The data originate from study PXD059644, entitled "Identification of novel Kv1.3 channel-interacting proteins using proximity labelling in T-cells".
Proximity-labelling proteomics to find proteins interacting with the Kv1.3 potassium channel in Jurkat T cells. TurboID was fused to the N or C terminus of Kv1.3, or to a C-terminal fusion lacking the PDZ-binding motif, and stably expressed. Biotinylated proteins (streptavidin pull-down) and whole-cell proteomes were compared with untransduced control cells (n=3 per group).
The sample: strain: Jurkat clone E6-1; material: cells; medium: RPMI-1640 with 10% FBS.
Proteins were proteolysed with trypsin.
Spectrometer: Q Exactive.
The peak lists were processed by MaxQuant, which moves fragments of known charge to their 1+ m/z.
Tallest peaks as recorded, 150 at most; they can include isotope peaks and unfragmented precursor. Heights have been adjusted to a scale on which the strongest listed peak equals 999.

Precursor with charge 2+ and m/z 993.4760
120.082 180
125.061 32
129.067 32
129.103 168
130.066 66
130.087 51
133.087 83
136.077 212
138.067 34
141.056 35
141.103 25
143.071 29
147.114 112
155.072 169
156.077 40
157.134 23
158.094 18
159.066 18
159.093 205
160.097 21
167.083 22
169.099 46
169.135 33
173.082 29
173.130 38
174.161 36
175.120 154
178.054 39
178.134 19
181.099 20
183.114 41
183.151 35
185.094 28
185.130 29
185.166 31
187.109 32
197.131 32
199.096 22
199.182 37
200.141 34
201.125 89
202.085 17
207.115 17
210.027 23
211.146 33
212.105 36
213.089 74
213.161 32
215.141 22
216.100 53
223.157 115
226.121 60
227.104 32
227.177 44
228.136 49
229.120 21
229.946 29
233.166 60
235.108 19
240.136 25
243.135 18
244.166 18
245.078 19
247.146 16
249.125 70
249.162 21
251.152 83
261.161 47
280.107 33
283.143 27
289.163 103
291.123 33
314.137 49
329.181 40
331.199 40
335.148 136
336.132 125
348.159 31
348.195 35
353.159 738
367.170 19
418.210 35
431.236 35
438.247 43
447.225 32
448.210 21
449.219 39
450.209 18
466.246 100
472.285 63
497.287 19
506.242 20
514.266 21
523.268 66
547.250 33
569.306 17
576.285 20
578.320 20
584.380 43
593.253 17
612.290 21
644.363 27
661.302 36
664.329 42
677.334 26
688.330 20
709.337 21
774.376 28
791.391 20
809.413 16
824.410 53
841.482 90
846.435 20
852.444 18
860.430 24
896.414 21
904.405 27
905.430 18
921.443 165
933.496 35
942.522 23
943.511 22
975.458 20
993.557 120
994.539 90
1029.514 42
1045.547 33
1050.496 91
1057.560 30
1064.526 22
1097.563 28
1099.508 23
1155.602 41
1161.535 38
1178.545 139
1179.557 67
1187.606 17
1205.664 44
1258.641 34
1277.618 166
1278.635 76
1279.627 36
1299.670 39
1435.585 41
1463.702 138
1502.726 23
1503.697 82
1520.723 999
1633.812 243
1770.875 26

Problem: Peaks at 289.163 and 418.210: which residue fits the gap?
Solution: The step is 129.047; glutamate (E) has residue mass 129.043 and matches it.

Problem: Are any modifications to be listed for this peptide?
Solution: Nope.

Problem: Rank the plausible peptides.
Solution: TNHIGWVQEFLNEENR (99%)

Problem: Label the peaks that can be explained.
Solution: 1520.723 y12, 353.159 b3, 1633.812 y13, 159.093 immonium W, 120.082 immonium F, 1277.618 y10, 921.443 y7, 175.120 y1, 1178.545 y9, 1463.702 y11, 335.148 b3-H2O, 336.132 b3-NH3, 223.157 int HI-CO, 289.163 y2, 466.246 b4, 1050.496 y8, 251.152 int HI, 1503.697 y12-NH3, 1179.557 y9 M+1, 523.268 b5, 233.166 int FL-CO, 216.100 b2, 228.136 int VQ, 261.161 int FL, 438.247 a4, 449.219 b4-NH3, 1161.535 y9-NH3, 661.302 y5, 418.210 y3, 200.141 int VQ-CO, 547.250 y4, 774.376 y6, 1770.875 y14, 1502.726 y12-H2O, 160.097 immonium W M+1, 709.337 b6, 506.242 b5-NH3, 791.391 b7-NH3, 158.094 y1-NH3

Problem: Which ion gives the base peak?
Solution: Peak at m/z 1520.723, assigned y12: the last 12 residues (GWVQEFLNEENR), charge 1+.

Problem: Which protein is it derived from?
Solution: Formin-like protein 1 (FMNL1, O95466), residues 130 to 145.